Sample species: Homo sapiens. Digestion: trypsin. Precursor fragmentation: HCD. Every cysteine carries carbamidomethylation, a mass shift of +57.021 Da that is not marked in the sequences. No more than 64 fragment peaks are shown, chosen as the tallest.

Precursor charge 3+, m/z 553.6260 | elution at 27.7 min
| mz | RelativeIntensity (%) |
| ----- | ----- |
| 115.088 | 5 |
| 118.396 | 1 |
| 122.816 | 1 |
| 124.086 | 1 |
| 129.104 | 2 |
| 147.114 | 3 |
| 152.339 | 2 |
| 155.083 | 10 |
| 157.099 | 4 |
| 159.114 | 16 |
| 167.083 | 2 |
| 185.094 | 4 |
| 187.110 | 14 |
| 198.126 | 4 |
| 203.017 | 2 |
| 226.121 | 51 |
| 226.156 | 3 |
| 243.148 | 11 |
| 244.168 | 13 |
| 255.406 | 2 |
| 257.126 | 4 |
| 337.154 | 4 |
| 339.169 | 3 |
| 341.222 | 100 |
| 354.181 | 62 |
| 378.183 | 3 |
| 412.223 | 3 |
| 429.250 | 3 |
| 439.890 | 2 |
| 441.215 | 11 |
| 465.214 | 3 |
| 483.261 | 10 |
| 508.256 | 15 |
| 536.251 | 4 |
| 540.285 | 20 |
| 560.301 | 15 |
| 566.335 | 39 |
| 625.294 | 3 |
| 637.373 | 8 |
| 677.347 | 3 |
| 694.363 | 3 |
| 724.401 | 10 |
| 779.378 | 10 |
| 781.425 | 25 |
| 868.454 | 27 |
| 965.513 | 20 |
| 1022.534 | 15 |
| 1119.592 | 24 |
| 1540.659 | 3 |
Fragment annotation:
mz,ion
147.114,y1+ +K
244.168,y2+ +P
341.222,y3+ +P
566.335,y5+ +PQ
637.373,y6+ +A
724.401,y7+ +S
781.425,y8+ +G
868.454,y9+ +S
965.513,y10+ +P
483.261,y10++
1022.534,y11+ +G
1119.592,y12+ +P
560.301,y12++
187.110,b2+ +VS
412.223,b4+ +PQ
540.285,b5+ +Q
694.363,b7+ +PG
129.104,y1-H2O+
226.156,y2-H2O+
159.114,a2+
155.083,internal-PG
157.099,internal-SP-CO
167.083,internal-SP-H2O
185.094,internal-SP
198.126,internal-PQ-CO
226.121,internal-PQ
257.126,internal-QQ
339.169,internal-PGPS
354.181,internal-PQQ
441.215,internal-SPQQ
508.256,internal-PQQPG
Top candidate: VSPQQPGPSGSAPQPPK
Confidence: very high
Next best: none
PTMs: none
Formula: C72H115N21O24
Cleavages seen: 13 of 16
Protein: Axonemal dynein light intermediate polypeptide 1 (DNALI1, O14645)
Position in protein: 33-49
Organism: Homo sapiens